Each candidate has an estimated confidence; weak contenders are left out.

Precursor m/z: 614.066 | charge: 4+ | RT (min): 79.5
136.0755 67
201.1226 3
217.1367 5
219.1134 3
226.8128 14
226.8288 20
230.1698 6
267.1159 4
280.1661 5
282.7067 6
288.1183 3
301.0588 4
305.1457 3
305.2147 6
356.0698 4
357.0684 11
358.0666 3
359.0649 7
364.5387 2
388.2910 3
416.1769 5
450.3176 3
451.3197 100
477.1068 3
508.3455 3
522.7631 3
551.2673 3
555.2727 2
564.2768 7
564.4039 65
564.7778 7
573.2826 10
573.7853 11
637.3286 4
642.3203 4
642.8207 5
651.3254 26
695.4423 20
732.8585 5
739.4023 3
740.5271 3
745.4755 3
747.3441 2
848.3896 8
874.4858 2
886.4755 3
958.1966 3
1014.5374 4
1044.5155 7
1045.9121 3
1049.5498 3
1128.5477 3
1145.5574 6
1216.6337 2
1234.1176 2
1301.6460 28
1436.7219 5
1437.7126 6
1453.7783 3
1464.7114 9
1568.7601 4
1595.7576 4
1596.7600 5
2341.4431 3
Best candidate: TGEQFERPVTVGYMYMLK(+304.21) [confident, 99%]
PTMs: a TMTpro tag on K18; Chemical formula: C105[13C]7H174N24[15N]2O31S2; Calculated monoisotopic mass: 2452.2455 Da; Intensity explained: 72%; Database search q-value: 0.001; Observed mass: 2452.235 Da; Order taken from the database: T1-E3, F5-R7, P8-V9, V11-G12
What each peak is: Y immonium 136.0755; internal VT 201.1226; y2^2 282.7067; b3 288.1183; cleaved tag 305.2147; b4 416.1769; y1 451.3197; b9^2 522.7631; b10-H2O^2 564.2768; y2 564.4039; b10-H2O^2 iso1 564.7778; b10^2 573.2826; b10^2 iso1 573.7853; b12-H2O^2 642.3203; b12-NH3^2 642.8207; b12^2 651.3254; y3 695.4423; b13^2 732.8585; b7 848.3896; b9 1044.5155; b10 1145.5574; b12 1301.6460; a13 1436.7219; b13 1464.7114; b14 1595.7576; b14 iso1 1596.7600

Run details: The proteins were cleaved with trypsin. For these measurements the instrument was Orbitrap Fusion Lumos.